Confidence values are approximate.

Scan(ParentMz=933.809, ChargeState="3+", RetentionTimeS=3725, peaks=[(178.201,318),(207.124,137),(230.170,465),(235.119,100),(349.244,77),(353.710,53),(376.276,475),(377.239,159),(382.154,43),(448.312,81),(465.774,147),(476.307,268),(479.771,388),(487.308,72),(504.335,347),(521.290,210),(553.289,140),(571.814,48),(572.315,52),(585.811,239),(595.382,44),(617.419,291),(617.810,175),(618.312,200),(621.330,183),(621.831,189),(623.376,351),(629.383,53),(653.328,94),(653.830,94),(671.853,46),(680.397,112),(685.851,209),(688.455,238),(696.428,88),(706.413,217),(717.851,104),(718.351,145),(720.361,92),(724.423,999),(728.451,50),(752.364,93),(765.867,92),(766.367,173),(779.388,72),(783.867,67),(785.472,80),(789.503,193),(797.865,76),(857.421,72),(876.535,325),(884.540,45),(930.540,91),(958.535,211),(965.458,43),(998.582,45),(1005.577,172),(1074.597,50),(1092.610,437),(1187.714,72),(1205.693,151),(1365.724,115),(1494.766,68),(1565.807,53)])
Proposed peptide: [+229.1629]-FVFTPHM[+15.9949]EAEC[+57.0215]LSESTALQK[+229.1629]
ID confidence: 99%
PTMs: a TMT 6/10/11-plex tag on the N-terminus, oxidation on M7, carbamidomethylation on C11 and a TMT 6/10/11-plex tag on K20
Elemental formula: C118[13C]8H197N27[15N]2O38S2
Explained intensity: 73%
Bond coverage: 18 of 19
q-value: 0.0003
Order taken from the database: P5-H6
Peak assignments:
207.124,internal PH-CO
230.170,cleaved tag
235.119,internal PH
349.244,a1
376.276,y1
377.239,b1
382.154,internal PHM[+15.9949]
448.312,a2
476.307,b2
479.771,b6^2
487.308,y2-NH3
504.335,y2
553.289,b7^2
595.382,a3
617.419,y3
617.810,b8^2
618.312,b8^2 M+1
623.376,b3
653.328,b9^2
653.830,b9^2 M+1
688.455,y4
696.428,a4
706.413,b4-H2O
717.851,b10^2
718.351,b10^2 M+1
724.423,b4
789.503,y5
797.865,b11^2
876.535,y6
930.540,a6
958.535,b6
1005.577,y7
1074.597,y8-H2O
1092.610,y8
1205.693,y9
1365.724,y10
1494.766,y11
1565.807,y12

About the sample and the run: The sample originates from Mus musculus. The sample: run type: fraction series; material: liver; genotype: Hlcs floxed; time: 24 h fasted; tmt mix: eGFP-injected control and iCre-injected Hlcs liver knockout; fraction: 9. Protease for the digest: trypsin. The spectra come from Orbitrap Fusion Lumos, and fragmentation was by HCD.